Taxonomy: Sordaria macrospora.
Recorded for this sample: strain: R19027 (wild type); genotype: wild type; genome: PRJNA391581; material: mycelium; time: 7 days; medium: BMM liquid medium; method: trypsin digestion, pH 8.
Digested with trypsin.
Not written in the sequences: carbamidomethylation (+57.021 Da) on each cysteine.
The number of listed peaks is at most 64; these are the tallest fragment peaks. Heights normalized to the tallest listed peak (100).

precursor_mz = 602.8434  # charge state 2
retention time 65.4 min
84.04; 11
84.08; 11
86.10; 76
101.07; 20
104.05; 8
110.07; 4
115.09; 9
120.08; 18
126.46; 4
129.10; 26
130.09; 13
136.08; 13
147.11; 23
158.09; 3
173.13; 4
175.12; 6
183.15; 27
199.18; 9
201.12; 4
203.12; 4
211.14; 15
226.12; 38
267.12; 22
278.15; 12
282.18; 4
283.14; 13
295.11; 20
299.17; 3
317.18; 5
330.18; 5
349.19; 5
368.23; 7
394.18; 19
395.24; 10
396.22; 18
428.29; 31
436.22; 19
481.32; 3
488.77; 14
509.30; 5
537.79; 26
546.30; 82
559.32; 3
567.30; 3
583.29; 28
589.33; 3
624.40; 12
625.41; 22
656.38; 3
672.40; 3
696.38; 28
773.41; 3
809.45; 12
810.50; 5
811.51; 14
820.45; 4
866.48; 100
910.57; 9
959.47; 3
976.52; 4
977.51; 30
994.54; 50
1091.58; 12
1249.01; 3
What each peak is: 147.11 -> y1 +K; 278.15 -> y2 +M; 349.19 -> y3 +A; 436.22 -> y4 +S; 583.29 -> y5 +F; 696.38 -> y6 +L; 809.45 -> y7 +I; 866.48 -> y8 +G; 994.54 -> y9 +Q; 1091.58 -> y10 +P; 546.30 -> y10 2+; 211.14 -> b2 +LP; 396.22 -> b4 +QG; 509.30 -> b5 +I; 129.10 -> y1-H2O; 130.09 -> y1-NH3; 283.14 -> y5-H2O 2+; 976.52 -> y9-H2O; 977.51 -> y9-NH3; 488.77 -> y9-H2O 2+; 537.79 -> y10-NH3 2+; 183.15 -> a2; 368.23 -> a4; 481.32 -> a5; 226.12 -> int. PQ; 299.17 -> int. QGI; 656.38 -> int. PQGILF; 84.04 -> immonium Q-NH3; 84.08 -> immonium K-NH3; 86.10 -> immonium L/I; 101.07 -> immonium Q; 104.05 -> immonium M; 120.08 -> immonium F
Hits: {"LPQGILFSAMK": "firm"}
Modified residues: none; Elemental formula: C56H93N13O14S; Calculated monoisotopic mass: 1203.6686 Da; Intensity explained: 74%; Backbone bonds with an ion: 10 of 10; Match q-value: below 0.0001; From protein: Large ribosomal subunit protein mL44 (SMACR_00917, A0A8S8ZWU2); Taxon: Sordaria macrospora; Order taken from the database: none